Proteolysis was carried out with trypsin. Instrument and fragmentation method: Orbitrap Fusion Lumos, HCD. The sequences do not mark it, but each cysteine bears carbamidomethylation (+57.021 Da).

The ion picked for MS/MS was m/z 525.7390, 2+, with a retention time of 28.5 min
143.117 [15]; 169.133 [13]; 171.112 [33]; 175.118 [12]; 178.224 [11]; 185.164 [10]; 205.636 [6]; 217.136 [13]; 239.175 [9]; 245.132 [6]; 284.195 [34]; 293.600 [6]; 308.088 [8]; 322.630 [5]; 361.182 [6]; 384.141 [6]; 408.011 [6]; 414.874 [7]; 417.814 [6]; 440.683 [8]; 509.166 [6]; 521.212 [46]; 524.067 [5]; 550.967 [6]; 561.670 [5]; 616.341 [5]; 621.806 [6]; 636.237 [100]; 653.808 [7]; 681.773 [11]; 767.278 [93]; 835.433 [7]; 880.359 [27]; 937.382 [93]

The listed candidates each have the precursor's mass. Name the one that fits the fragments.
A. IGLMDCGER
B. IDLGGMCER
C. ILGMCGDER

Answer: A (IGLMDCGER).

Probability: 0.99
Fragment assignments: 175.118: y1, 361.182: y3, 521.212: y4, 636.237: y5, 767.278: y6, 384.141: y6^2, 880.359: y7, 440.683: y7^2, 937.382: y8, 171.112: b2, 284.195: b3, 143.117: a2, 217.136: internal LM-28, 245.132: internal LM